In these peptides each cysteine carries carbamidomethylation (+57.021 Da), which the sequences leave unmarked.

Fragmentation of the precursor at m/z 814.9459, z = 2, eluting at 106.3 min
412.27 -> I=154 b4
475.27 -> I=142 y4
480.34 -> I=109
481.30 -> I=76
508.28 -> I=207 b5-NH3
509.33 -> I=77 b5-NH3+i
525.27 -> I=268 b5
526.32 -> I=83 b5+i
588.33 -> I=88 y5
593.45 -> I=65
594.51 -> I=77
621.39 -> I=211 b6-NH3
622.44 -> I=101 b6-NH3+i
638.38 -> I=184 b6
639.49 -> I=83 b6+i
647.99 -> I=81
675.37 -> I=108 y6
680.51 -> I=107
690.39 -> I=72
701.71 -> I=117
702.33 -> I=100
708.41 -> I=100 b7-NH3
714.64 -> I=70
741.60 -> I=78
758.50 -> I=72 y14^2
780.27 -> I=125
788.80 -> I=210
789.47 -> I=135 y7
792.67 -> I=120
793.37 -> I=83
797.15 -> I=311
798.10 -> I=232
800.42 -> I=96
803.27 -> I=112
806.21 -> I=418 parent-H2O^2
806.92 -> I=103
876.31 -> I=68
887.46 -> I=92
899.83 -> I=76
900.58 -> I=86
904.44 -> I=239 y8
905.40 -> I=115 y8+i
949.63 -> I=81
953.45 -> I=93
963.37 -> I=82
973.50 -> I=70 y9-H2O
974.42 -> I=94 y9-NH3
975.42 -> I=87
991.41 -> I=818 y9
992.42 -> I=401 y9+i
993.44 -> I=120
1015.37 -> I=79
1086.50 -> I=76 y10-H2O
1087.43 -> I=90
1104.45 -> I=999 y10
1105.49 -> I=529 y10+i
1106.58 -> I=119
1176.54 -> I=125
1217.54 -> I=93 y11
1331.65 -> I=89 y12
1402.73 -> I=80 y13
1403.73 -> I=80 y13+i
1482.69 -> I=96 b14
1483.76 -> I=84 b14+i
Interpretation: ILANILSDNSLDNVK
Est. probability: 99%
PTMs: none | Calculated monoisotopic mass: 1627.8781 Da | Precursor mass error: -0.5 ppm | Bonds covered: 12 of 14 | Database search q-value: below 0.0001 | Order not fixed by the main ion series: D12-V14

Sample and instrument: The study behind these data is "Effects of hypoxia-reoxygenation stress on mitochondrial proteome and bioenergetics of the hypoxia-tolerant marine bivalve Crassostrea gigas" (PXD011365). The biological source of the sample is Magallana gigas. Experimental condition: material: gill mitochondria; extract: phosphoprotein-enriched mitochondrial proteins. Cleavage enzyme: trypsin. The data were collected using CID fragmentation. Fragment tolerance: 0.5 m/z.